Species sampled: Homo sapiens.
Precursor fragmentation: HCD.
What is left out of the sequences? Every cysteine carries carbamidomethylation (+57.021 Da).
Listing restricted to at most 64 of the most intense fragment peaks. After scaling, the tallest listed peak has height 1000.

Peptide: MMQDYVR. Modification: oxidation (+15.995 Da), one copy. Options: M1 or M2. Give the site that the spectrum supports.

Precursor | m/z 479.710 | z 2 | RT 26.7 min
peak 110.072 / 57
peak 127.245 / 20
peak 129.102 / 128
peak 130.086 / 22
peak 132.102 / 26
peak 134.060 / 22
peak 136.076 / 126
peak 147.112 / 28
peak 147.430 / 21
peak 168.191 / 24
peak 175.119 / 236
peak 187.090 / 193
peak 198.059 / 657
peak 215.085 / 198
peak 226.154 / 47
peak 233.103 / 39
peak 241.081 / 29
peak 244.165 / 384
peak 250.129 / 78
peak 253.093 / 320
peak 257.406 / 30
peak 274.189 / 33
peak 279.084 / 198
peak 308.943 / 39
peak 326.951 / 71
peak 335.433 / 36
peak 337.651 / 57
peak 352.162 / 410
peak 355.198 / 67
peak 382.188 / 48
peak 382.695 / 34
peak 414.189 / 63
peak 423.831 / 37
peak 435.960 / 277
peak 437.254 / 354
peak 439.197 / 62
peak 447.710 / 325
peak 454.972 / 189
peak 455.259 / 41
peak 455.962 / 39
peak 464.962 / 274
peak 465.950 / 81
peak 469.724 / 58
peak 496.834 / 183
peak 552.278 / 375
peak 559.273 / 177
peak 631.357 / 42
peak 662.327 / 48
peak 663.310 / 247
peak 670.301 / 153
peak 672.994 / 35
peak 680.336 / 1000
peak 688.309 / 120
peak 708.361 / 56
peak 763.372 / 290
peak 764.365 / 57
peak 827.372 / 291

The modification lies on M2, hence MM(+15.99)QDYVR. M2 fits y(6) 2+ at 414.189 and y(6) at 827.372; the alternative, M1, fails to.

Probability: 99%
Assigned peaks: immonium Y 136.076, y(1) 175.119, b(2)-CH4SO 215.085, y(2) 274.189, b(2) 279.084, y(6)-CH4SO 2+ 382.188, y(6) 2+ 414.189, y(3) 437.254, precursor-CH4SO 2+ 447.710, y(4) 552.278, y(5)-H2O 662.327, y(5)-NH3 663.310, y(5) 680.336, y(6)-CH4SO 763.372, y(6) 827.372